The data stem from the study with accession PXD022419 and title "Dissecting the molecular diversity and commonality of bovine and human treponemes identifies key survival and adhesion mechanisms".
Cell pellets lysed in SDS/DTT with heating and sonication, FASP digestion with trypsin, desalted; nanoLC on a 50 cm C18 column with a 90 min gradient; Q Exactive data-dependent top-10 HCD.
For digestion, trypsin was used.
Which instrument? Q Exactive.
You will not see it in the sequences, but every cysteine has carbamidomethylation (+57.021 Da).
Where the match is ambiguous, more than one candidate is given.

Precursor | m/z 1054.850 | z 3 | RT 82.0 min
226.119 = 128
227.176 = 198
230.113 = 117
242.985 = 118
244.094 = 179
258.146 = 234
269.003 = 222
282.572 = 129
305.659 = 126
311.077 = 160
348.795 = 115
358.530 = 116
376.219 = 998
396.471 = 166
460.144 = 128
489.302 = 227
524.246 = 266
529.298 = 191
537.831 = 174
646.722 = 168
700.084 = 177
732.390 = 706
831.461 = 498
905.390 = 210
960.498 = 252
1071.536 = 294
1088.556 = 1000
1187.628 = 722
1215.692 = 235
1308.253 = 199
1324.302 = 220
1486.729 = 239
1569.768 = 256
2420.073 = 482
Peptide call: LITDSMDEMASGAIQINNAVQEVNEITQK, probability 0.90
Elemental formula: C131H220N36O50S2 | Bonds covered: 10 of 28 | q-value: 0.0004 | Protein: Cache domain protein (TPHV1_210084, A0A0B7GYV9) | Protein positions: 682-710
Fragment assignments: 376.22 y_3 | 489.30 y_4 | 732.39 y_6 | 831.46 y_7 | 960.50 y_8 | 1088.56 y_9 | 1187.63 y_10 | 1486.73 y_13 | 227.18 b_2 | 905.39 b_8 | 258.15 y_2-NH3 | 1071.54 y_9-NH3 | 230.11 internal-TQ | 244.09 internal-NE